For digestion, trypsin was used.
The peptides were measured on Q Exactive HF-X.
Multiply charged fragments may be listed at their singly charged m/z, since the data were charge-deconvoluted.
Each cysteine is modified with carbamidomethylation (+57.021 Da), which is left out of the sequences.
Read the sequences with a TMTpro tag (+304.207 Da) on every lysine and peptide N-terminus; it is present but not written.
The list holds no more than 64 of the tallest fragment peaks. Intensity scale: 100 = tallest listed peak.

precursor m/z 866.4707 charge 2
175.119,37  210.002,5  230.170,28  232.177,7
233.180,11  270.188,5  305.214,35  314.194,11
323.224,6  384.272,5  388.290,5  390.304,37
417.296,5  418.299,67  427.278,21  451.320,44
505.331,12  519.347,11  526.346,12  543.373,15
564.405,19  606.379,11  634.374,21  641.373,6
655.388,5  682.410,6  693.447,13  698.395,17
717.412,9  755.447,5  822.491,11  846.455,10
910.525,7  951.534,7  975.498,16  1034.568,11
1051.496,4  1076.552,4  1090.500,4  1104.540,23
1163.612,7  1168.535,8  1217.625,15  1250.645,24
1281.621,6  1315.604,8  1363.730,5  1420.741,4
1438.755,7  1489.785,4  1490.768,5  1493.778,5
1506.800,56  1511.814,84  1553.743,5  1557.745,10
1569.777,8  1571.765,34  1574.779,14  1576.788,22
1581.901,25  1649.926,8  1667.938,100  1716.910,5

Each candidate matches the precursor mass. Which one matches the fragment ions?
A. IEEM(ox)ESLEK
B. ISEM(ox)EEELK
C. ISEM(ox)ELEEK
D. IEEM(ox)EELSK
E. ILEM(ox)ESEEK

Option B, ISEM(ox)EEELK. Matched b and y ions by option: 4 for A, 10 for B, 7 for C, 3 for D and 3 for E.

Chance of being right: 99%
Assignments:
451.320: y1
564.405: y2
693.447: y3
822.491: y4
951.534: y5
418.299: b1
505.331: b2
634.374: b3
1168.535: b7
1281.621: b8
1034.568: y6-CH4SO
1163.612: y7-CH4SO
1250.645: y8-CH4SO
717.412: b4-CH4SO
846.455: b5-CH4SO
975.498: b6-CH4SO
1104.540: b7-CH4SO
1217.625: b8-CH4SO
390.304: a1
606.379: a3
305.214: intact tag